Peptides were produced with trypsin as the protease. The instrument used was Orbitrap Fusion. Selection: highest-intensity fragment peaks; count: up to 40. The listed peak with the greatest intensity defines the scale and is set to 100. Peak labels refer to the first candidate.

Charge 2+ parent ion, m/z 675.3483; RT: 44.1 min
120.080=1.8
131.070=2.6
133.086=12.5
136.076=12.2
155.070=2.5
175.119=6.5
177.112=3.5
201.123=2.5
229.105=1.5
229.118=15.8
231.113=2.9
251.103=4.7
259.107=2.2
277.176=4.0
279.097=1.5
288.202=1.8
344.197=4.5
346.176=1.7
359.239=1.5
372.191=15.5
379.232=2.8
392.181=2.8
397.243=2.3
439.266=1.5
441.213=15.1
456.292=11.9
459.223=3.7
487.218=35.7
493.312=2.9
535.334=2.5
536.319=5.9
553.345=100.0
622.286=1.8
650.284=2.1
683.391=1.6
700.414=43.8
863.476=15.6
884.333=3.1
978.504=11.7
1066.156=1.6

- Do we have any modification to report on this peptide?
  The answer is yes: cyclisation to pyroglutamate on the N-terminus.

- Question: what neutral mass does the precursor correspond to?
  1348.682 Da, from (m/z − 1.00728) × 2.

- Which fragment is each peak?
  175.119 (y1 +R), 288.202 (y2 +I), 359.239 (y3 +A), 456.292 (y4 +P), 553.345 (y5 +P), 277.176 (y5 2+), 700.414 (y6 +F), 863.476 (y7 +Y), 978.504 (y8 +D), 259.107 (b2 +[Gln->pyro-Glu]-QF), 372.191 (b3 +L), 487.218 (b4 +D), 650.284 (b5 +Y), 439.266 (y4-NH3), 536.319 (y5-NH3), 683.391 (y6-NH3), 231.113 (a2), 344.197 (a3), 459.223 (a4), 622.286 (a5), 201.123 (internal LD-CO), 229.118 (internal LD), 251.103 (internal DY-CO), 279.097 (internal DY), 379.232 (internal PPAI), 392.181 (internal LDY), 120.080 (imm(F)), 136.076 (imm(Y))

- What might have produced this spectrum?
  [Gln->pyro-Glu]-QFLDYFPPAIR
Confidence in the match: high
Alternatives: none

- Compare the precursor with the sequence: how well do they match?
  Against the calculated m/z of 675.3481, the error is +0.4 ppm.

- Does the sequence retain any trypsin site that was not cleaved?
  The peptide contains none.